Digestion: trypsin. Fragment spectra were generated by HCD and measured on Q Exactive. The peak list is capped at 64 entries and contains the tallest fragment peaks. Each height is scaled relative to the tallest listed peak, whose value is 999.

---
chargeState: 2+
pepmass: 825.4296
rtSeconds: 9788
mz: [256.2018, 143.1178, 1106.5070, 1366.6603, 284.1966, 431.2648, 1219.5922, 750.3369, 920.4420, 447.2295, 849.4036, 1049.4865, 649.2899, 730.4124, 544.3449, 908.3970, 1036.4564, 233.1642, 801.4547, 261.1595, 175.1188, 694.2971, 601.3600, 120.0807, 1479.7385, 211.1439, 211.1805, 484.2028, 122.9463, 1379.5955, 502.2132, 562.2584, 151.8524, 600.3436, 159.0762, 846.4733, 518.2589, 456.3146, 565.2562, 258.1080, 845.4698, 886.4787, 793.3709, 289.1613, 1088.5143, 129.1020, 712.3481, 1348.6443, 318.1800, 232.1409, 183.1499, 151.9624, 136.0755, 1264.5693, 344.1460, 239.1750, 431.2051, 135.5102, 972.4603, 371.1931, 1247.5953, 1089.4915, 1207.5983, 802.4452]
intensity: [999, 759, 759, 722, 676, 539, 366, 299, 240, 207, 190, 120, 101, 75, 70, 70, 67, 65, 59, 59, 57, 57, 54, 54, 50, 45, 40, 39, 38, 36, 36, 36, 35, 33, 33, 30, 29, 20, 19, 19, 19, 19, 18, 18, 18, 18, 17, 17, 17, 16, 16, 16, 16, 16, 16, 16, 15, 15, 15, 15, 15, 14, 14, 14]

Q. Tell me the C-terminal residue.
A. That is arginine (R).

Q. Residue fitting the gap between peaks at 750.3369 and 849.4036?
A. The two peaks differ by 99.0667; this matches valine (V), residue mass 99.0684.

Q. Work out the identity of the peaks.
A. 175.1188 y1 +R, 289.1613 y2 +N, 447.2295 y4 +SA, 562.2584 y5 +D, 649.2899 y6 +S, 750.3369 y7 +T, 849.4036 y8 +V, 920.4420 y9 +A, 1049.4865 y10 +E, 1106.5070 y11 +G, 1219.5922 y12 +L, 1366.6603 y13 +F, 1479.7385 y14 +I, 284.1966 b2 +[+57.0215]-II, 431.2648 b3 +F, 544.3449 b4 +L, 730.4124 b6 +GE, 801.4547 b7 +A, 1348.6443 y13-18, 143.1178 a1, 256.2018 a2, 159.0762 int SA, 233.1642 int IF-28, 258.1080 int GEA, 261.1595 int IF, 318.1800 int FLG, 371.1931 int LGEA, 120.0807 immonium F

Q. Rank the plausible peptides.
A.
1. [+57.0215]-IIFLGEAVTSDSANR (highly likely)

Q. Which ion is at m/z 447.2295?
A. Peak m/z 447.2295 -> y4: the last 4 residues (SANR), charge 1+.

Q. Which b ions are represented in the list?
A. b2, b3, b4, b6 and b7.